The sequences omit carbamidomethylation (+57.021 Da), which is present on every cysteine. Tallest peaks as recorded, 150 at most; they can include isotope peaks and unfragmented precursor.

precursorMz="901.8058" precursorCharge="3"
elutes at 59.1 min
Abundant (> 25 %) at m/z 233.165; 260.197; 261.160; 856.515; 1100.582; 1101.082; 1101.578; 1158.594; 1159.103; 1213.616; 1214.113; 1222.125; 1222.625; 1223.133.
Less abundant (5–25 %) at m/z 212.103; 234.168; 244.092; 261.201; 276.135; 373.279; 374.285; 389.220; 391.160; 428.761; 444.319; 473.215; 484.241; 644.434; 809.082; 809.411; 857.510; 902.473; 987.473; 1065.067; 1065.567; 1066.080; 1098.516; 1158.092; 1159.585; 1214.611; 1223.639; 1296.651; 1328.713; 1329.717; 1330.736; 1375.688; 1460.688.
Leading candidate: IFQDASDTLRVEPNFNPDTVAILK
Confidence in the match: fairly high
Elemental formula: C121H191N31O39
Calculated mass: 2702.3915 Da
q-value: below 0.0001
What each peak is: 212.103 [int. PN]; 233.165 [a2]; 234.168 [a2 13C]; 244.092 [int. QD]; 260.197 [y2]; 261.160 [b2]; 261.201 [y2 13C]; 276.135 [int. FQ]; 373.279 [y3]; 389.220 [b3]; 391.160 [int. FQD]; 428.761 [y8++]; 444.319 [y4]; 473.215 [int. PNFN]; 484.241 [int. PDTVA]; 644.434 [y6]; 856.515 [y8]; 1065.067 [y19++]; 1065.567 [y19++ 13C]; 1100.582 [y20++]; 1101.082 [y20++ 13C]; 1101.578 [y20++ 13C2]; 1158.092 [y21++]; 1158.594 [y21++ 13C]; 1159.103 [y21++ 13C2]; 1213.616 [b22-H2O++]; 1214.113 [b22-H2O++ 13C]; 1214.611 [b22-H2O++ 13C2]; 1222.125 [y22++]; 1222.625 [y22++ 13C]; 1223.133 [y22++ 13C2]; 1223.639 [y22++ 13C3]; 1328.713 [y12]; 1329.717 [y12 13C]; 1375.688 [b12]

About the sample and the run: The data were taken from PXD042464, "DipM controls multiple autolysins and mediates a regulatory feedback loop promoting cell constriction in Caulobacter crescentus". Sample source (organism): Caulobacter vibrioides. Recorded for this sample: strain: NA1000 derivative; material: cells; extract: anti-FLAG co-immunoprecipitation after formaldehyde crosslinking. Protease used: trypsin. Acquisition details: instrument Q Exactive Plus, fragmentation HCD.